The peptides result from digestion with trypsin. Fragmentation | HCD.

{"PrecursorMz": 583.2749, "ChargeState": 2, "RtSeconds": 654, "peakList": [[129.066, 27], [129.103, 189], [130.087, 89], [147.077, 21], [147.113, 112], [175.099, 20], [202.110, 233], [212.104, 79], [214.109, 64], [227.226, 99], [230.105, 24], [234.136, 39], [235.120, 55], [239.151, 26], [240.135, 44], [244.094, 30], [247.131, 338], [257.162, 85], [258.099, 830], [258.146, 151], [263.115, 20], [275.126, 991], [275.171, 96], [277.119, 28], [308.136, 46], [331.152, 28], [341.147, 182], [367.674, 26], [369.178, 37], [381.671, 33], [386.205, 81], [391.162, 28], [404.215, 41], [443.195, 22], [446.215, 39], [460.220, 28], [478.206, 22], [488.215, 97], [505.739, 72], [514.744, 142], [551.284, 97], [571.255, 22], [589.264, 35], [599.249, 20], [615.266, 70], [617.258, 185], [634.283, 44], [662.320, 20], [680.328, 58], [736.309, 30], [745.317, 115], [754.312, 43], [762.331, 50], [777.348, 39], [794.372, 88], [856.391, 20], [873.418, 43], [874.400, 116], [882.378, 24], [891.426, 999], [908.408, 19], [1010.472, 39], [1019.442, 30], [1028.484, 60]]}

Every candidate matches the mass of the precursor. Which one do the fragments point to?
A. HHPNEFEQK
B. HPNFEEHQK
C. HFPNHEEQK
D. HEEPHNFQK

A, HHPNEFEQK. b and y ion matches: 16 for A, 7 for B, 8 for C and 5 for D.

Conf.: secure
Labelled peaks:
- 129.103: y1-H2O
- 130.087: y1-NH3
- 147.113: y1
- 212.104: int. PN
- 235.120: int. HP
- 244.094: int. NE
- 247.131: a2
- 257.162: y2-H2O
- 258.146: y2-NH3
- 275.126: b2
- 275.171: y2
- 277.119: int. EF
- 308.136: b5 2+
- 341.147: int. PNE
- 381.671: b6 2+
- 386.205: y3-H2O
- 391.162: int. NEF
- 404.215: y3
- 446.215: y7 2+
- 478.206: int. HPNE
- 488.215: int. PNEF
- 505.739: y8-H2O 2+
- 514.744: y8 2+
- 551.284: y4
- 615.266: b5
- 617.258: int. PNEFE
- 662.320: y5-H2O
- 680.328: y5
- 745.317: int. PNEFEQ
- 762.331: b6
- 777.348: y6-NH3
- 794.372: y6
- 873.418: y7-H2O
- 874.400: y7-NH3
- 891.426: y7
- 1010.472: y8-H2O
- 1019.442: b8
- 1028.484: y8